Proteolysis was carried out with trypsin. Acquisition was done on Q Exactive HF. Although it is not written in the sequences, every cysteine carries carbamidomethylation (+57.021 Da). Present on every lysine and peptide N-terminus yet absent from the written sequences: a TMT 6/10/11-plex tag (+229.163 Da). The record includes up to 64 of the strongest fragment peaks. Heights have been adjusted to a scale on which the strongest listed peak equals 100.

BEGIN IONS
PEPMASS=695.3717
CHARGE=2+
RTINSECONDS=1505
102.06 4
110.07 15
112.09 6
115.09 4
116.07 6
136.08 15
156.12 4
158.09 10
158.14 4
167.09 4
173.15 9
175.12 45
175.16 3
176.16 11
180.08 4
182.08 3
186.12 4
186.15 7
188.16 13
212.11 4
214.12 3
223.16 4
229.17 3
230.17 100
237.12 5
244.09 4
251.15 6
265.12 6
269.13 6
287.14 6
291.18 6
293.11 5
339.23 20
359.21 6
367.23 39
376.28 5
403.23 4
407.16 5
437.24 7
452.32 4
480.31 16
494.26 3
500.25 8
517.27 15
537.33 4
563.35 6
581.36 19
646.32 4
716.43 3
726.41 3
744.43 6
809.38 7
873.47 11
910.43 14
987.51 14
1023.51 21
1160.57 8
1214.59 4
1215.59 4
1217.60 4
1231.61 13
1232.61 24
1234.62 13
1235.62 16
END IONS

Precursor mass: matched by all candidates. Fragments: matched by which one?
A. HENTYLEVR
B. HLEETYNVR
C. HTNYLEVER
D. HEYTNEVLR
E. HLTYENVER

Answer: E, HLTYENVER.

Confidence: 99%
Fragment matches: [(175.12, "y1"), (403.23, "y3"), (517.27, "y4"), (646.32, "y5"), (809.38, "y6"), (910.43, "y7"), (1023.51, "y8"), (367.23, "b1"), (480.31, "b2"), (581.36, "b3"), (744.43, "b4"), (873.47, "b5"), (437.24, "b5^2"), (987.51, "b6"), (494.26, "b6^2"), (158.09, "y1-NH3"), (287.14, "y2-NH3"), (500.25, "y4-NH3"), (563.35, "b3-H2O"), (726.41, "b4-H2O"), (339.23, "a1"), (452.32, "a2"), (716.43, "a4"), (186.12, "internal NV-CO"), (214.12, "internal NV"), (237.12, "internal TY-CO"), (244.09, "internal EN"), (265.12, "internal TY"), (293.11, "internal YE"), (407.16, "internal YEN"), (102.06, "imm. E"), (110.07, "imm. H"), (112.09, "imm. R-NH3"), (136.08, "imm. Y"), (230.17, "intact tag")]